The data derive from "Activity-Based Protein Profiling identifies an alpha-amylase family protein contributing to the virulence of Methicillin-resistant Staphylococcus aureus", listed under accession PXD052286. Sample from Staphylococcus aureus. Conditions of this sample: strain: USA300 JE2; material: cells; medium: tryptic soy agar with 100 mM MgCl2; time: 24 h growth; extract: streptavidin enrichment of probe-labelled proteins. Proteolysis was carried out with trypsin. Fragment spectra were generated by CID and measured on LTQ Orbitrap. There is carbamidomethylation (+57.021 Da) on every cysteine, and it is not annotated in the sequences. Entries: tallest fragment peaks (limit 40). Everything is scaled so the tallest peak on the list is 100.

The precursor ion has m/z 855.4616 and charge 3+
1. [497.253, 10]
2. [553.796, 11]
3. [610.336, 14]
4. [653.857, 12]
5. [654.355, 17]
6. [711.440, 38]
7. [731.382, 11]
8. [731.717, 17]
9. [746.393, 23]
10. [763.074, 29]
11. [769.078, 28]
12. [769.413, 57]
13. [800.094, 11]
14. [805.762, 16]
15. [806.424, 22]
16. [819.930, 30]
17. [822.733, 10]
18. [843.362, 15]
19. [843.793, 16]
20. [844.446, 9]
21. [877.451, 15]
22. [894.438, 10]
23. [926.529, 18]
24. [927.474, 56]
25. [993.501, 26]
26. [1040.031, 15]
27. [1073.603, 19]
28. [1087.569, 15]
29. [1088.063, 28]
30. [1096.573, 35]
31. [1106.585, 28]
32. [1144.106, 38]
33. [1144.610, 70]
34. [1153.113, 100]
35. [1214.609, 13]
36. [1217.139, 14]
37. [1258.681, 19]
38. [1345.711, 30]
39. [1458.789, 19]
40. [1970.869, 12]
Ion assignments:
711.440	y6+
926.529	y8+ +NT
1073.603	y9+ +F
1258.681	y12+ +GGA
1345.711	y13+ +S
1458.789	y14+ +L
894.438	b8+
993.501	b9+ +V
497.253	b9++
1106.585	b10+ +I
553.796	b10++
610.336	b11++ +L
653.857	b12++ +S
746.393	b15++ +GGA
819.930	b16++ +F
927.474	b18++ +NT
1040.031	b20++ +PQ
1096.573	b21++ +L
1153.113	b22++ +L
1217.139	b23++ +Q
1087.569	b21-H2O++
1088.063	b21-NH3++
1144.106	b22-H2O++
1144.610	b22-NH3++
654.355	b12++ 13C
Best match: LHTIDANEVILSGGAFNTPQLLQL, probability 99%
Chemical formula: C115H186N30O36; Calculated monoisotopic mass: 2563.3646 Da; Mass error: -0.6 ppm; Intensity explained: 71%; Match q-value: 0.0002; Protein match: Oxygen-dependent choline dehydrogenase (betA, P60336); Protein positions: 248-271; Species: Staphylococcus aureus; Precursor neutral mass: 2563.363 Da; Specificity: one end was not made by the enzyme; Order not fixed by the main ion series: L1-E8, G13-A15, N17-T18, P19-Q20